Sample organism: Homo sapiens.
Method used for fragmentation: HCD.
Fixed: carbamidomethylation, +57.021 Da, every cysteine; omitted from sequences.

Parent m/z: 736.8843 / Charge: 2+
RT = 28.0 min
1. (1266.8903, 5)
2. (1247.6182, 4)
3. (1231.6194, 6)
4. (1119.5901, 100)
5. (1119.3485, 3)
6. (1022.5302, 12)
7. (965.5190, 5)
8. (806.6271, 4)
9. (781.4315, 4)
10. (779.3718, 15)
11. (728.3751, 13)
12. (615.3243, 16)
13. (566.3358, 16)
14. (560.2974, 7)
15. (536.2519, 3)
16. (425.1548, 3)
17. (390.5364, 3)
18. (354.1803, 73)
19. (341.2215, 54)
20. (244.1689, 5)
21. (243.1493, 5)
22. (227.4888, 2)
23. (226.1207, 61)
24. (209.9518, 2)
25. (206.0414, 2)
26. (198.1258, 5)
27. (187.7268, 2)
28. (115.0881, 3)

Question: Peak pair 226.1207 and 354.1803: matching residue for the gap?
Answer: Delta = 128.0596; match: glutamine (Q) (residue mass 128.0586).

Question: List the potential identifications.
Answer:
1) PQQPGPSGSAPQPPK (prob. 99%)

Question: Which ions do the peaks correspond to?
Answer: [(244.1689, "y(2)"), (341.2215, "y(3)"), (566.3358, "y(5)"), (781.4315, "y(8)"), (965.5190, "y(10)"), (1022.5302, "y(11)"), (1119.5901, "y(12)"), (560.2974, "y(12) 2+"), (226.1207, "b(2)"), (354.1803, "b(3)"), (615.3243, "y(13)-H2O 2+"), (198.1258, "a(2)"), (728.3751, "precursor-NH3 2+")]

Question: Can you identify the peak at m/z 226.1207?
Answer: Identity of m/z 226.1207: b(2) - the first 2 residues (PQ), charge 1+.

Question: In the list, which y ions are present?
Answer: y2, y3, y5, y8, y10, y11 and y12.

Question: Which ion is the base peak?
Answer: That peak, m/z 1119.5901, is y(12): the last 12 residues (PGPSGSAPQPPK), charge 1+.

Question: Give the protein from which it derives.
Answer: Axonemal dynein light intermediate polypeptide 1 (DNALI1, O14645), residues 35 to 49.